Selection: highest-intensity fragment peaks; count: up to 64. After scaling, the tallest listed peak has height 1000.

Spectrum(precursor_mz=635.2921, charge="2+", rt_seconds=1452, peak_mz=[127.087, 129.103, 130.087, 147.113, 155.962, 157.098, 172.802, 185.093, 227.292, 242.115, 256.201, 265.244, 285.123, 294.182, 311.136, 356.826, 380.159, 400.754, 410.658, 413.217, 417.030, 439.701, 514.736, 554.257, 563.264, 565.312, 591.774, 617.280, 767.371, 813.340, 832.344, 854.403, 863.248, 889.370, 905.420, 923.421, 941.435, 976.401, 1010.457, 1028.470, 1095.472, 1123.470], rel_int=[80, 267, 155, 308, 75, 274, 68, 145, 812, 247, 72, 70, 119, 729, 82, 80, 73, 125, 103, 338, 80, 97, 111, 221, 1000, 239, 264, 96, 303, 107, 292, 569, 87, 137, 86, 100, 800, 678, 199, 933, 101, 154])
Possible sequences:
* SGPSSSSDRDFK	0.99
Modified residues: none
Monoisotopic mass: 1268.5633 Da
Bond coverage: 9 of 11
Neutral mass: 1268.570 Da
Order not fixed by the main ion series: S7-D8, R9-D10
Peaks accounted for:
y1-H2O 129.103
y1-NH3 130.087
y1 147.113
internal-PS-CO 157.098
internal-PS 185.093
b3 242.115
y2 294.182
b4-H2O 311.136
y9^2 514.736
y10-H2O^2 554.257
y10^2 563.264
y4 565.312
y11^2 591.774
y6 767.371
y7 854.403
y8-H2O 923.421
y8 941.435
b10 976.401
y9-H2O 1010.457
y9 1028.470
a11 1095.472
b11 1123.470

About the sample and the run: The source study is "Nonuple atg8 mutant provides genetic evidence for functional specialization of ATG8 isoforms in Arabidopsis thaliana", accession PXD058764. organism=Arabidopsis thaliana. Sample details: strain: Col-0; material: seedlings, 7-day-old; extract: streptavidin pull-down of biotinylated proteins, on-bead trypsin digest. The protein sample was treated with trypsin for digestion. Spectra from Orbitrap Exploris 480, fragmentation method HCD.